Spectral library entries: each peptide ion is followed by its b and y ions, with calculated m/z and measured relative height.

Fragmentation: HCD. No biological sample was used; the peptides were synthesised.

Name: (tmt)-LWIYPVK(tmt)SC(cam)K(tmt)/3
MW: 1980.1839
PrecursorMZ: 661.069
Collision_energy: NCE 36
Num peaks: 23
343.2543 78 b1
376.2757 11 y1
490.8018 17 y4 2+
529.3336 60 b2
536.3064 10 y2
540.3360 2 y5 2+
588.8624 100 y6 2+
623.3384 32 y3
642.4177 61 b3
670.3940 80 y7 2+
679.9337 14 b7 2+
723.4497 5 b8 2+
726.9361 39 y8 2+
803.4650 3 b9 2+
805.4810 45 b4
819.9757 74 y9 2+
902.5338 1 b5
980.5963 13 y4
1001.6022 7 b6
1079.6647 5 y5
1176.7175 46 y6
1339.7808 19 y7
1452.8649 4 y8

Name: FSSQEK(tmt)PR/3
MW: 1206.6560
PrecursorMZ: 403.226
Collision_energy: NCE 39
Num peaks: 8
175.1190 27 y1
235.1077 6 b2
272.1717 21 y2
315.2184 17 y3 2+
379.7397 13 y4 2+
443.7690 10 y5 2+
487.2850 67 y6 2+
530.8011 100 y7 2+

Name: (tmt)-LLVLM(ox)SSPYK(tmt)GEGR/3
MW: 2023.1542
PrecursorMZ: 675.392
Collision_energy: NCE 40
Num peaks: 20
175.1190 24 y1
232.1404 51 y2
343.2543 82 b1
361.1830 3 y3
388.2348 3 y5 2+
418.2045 12 y4
456.3383 94 b2
469.7665 2 y6 2+
518.2928 28 y7 2+
555.4067 100 b3
561.8089 24 y8 2+
605.3249 11 y9 2+
668.4908 52 b4
775.4623 5 y5
832.4965 1 b11 2+
938.5257 4 y6
989.5903 2 b7
1035.5785 25 y7
1122.6105 9 y8
1209.6425 17 y9

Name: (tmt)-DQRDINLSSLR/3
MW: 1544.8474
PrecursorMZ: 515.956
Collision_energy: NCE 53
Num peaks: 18
175.1190 100 y1
288.2030 10 y2
315.1821 8 b3 2+
345.1971 98 b1
372.6955 42 b4 2+
375.2350 14 y3
429.2375 6 b5 2+
462.2671 26 y4
473.2557 28 b2
486.2590 30 b6 2+
542.8011 3 b7 2+
575.3511 9 y5
601.3360 2 y10 2+
689.3940 15 y6
744.3838 3 b4
802.4781 7 y7
917.5051 3 y8
971.5108 2 b6

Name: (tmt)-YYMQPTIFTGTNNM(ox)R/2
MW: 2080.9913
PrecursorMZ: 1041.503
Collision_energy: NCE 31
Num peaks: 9
175.1190 11 y1
393.2336 67 b1
556.2969 56 b2
687.3373 56 b3
815.3959 100 b4
956.4254 6 y8
1013.4964 11 b6
1126.5804 11 b7
1267.6100 17 y11

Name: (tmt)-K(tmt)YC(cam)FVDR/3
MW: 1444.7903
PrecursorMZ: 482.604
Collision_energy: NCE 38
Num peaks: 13
175.1190 100 y1
290.1459 4 y2
294.2177 12 b1 2+
375.7494 11 b2 2+
389.2143 5 y3
455.7647 40 b3 2+
529.2989 34 b4 2+
536.2827 7 y4
578.8331 13 b5 2+
587.4281 2 b1
636.3466 68 b6 2+
696.3134 6 y5
859.3767 11 y6

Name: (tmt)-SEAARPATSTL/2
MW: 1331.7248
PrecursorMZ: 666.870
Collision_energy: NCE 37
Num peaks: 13
233.1496 75 y2
317.2022 50 b1
372.7137 100 b5 2+
373.2138 25 y7 2+
446.2448 75 b2
517.2819 75 b3
550.7985 25 b9 2+
588.3190 100 b4
589.3192 100 y6
601.3223 75 b10 2+
744.4202 25 b5
887.4945 50 y9
1016.5371 25 y10

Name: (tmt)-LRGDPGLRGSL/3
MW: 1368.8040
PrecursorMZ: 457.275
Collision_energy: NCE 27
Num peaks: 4
336.2055 100 b4 2+
350.2110 2 y7 2+
602.3621 1 y6
699.4148 29 y7

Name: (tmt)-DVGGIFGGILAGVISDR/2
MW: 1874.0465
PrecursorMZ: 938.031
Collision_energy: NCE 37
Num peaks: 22
175.1190 98 y1
290.1459 7 y2
345.1971 100 b1
377.1779 10 y3
444.2656 26 b2
490.2620 9 y4
501.2870 19 b3
558.3085 38 b4
646.3519 11 y6
671.3926 45 b5
717.3890 13 y7
818.4610 20 b6
830.4730 12 y8
875.4824 9 b7
932.5039 34 b8
1000.5786 8 y10
1045.5880 26 b9
1057.6000 22 y11
1158.6720 14 b10
1204.6685 27 y12
1431.7954 22 y15
1530.8639 10 y16

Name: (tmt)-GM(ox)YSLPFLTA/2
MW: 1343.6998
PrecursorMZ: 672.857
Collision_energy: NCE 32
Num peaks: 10
191.1026 30 y2
304.1867 4 y3
434.2271 2 b2
548.3079 9 y5
597.2904 4 b3
684.3224 24 b4
797.4065 100 b5
894.4592 1 b6
1041.5277 40 b7
1154.6117 9 b8